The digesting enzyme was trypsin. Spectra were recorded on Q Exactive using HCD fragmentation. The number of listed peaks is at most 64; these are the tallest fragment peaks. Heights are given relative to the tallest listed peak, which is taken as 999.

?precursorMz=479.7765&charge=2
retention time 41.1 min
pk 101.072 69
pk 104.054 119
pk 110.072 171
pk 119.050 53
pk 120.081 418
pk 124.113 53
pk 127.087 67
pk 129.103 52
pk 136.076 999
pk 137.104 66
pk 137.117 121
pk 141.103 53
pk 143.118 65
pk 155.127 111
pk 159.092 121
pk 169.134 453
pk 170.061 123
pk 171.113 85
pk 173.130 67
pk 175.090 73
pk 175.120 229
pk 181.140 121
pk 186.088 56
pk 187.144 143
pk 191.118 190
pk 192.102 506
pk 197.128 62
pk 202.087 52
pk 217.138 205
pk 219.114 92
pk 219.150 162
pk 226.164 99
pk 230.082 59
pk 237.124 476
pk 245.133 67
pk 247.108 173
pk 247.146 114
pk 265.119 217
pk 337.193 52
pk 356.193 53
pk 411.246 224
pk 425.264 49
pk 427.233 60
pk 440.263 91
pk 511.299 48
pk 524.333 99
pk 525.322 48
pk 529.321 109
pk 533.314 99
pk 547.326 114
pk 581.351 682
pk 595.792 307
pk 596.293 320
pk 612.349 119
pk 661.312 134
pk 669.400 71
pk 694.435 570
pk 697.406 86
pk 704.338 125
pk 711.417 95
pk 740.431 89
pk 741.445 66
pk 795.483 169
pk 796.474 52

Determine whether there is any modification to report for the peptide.
Yes. What should be reported: a heavy SILAC label on K9.

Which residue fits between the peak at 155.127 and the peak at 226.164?
Difference 71.037, in line with alanine (A) (residue mass 71.037).

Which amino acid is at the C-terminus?
Lysine (K)

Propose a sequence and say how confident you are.
YTIGLGQAK(+8), very high, 99%

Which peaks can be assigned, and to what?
{"155.127": "y1 +K(+8)", "226.164": "y2 +A", "411.246": "y4 +GQ", "524.333": "y5 +L", "581.351": "y6 +G", "694.435": "y7 +I", "795.483": "y8 +T", "265.119": "b2 +YT", "137.117": "y1-18", "337.193": "y3-17", "247.108": "b2-18", "237.124": "a2", "356.193": "int(GLGQ)", "101.072": "imm(Q)", "136.076": "imm(Y)"}